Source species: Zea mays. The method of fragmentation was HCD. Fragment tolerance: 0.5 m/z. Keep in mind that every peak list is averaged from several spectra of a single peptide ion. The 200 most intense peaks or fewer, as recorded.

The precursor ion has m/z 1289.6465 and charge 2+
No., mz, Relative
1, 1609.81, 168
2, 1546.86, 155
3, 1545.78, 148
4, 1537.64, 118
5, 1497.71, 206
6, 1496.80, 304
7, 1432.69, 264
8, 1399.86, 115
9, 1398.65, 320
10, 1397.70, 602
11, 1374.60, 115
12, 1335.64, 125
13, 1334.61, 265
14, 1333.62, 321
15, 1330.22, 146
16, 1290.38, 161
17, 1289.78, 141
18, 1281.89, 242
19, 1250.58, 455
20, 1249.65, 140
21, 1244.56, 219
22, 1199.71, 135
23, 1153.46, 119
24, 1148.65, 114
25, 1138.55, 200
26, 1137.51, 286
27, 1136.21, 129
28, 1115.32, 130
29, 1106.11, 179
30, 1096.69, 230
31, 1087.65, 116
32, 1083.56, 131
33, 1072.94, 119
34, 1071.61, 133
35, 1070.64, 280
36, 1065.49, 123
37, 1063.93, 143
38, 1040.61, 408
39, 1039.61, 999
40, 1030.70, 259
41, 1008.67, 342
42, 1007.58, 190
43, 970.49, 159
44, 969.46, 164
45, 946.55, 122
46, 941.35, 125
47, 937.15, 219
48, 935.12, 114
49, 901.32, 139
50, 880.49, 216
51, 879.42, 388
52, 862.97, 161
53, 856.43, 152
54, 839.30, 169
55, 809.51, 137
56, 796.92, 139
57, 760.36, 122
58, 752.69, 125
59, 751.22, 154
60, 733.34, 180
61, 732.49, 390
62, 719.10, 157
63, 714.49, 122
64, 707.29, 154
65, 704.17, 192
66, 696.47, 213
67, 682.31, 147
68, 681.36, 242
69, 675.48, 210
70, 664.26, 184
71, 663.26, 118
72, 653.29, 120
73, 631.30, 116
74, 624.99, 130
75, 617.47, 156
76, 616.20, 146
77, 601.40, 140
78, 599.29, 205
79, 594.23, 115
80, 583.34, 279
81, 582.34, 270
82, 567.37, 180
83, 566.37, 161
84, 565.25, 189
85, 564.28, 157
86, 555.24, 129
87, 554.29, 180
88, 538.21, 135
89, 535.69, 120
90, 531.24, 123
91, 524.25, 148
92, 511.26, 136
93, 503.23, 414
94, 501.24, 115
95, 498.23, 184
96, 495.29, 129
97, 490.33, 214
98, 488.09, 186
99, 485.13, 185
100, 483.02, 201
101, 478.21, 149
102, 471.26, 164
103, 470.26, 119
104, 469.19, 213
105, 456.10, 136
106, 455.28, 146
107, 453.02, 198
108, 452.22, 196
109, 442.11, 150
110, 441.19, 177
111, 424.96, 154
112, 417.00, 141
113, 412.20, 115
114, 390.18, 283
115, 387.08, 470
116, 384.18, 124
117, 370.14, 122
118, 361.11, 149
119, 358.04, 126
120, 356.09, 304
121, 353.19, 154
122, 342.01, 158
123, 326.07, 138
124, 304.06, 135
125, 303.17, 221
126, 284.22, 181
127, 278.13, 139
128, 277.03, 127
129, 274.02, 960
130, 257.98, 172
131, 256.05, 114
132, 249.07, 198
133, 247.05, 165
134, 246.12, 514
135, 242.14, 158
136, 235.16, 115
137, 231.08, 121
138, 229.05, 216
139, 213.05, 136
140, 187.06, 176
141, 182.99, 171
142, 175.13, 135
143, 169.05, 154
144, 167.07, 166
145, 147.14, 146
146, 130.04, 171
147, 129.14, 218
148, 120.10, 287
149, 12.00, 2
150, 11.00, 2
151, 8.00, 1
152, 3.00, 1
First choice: SWLNPSGNLLVM[Oxidation]LEEFGGDLSGVK (99%)
Modifications: oxidation on M12
Elemental formula: C115H180N28O37S
Monoisotopic mass: 2577.2785 Da
Share of listed intensity explained: 33%
Residues whose order the peaks leave open: S1-W2, P5-N8, G18-D19, G22-V23
Peaks accounted for: 120.10: imm(F); 147.14: y1; 246.12: y2 or a2; 256.05: b2-18; 274.02: b2; 303.17: y3; 387.08: b3; 390.18: y4; 501.24: b4; 503.23: y5; 675.48: y7; 732.49: y8; 733.34: y8 iso1; 839.30: b8-17; 856.43: b8; 879.42: y9; 880.49: y9 iso1; 969.46: b9; 1008.67: y10; 1039.61: y20(2+); 1065.49: b10-17; 1096.69: y21(2+); 1137.51: y11; 1138.55: y11 iso1; 1250.58: y12; 1397.70: y13; 1398.65: y13 iso1; 1496.80: y14; 1497.71: y14 iso1; 1609.81: y15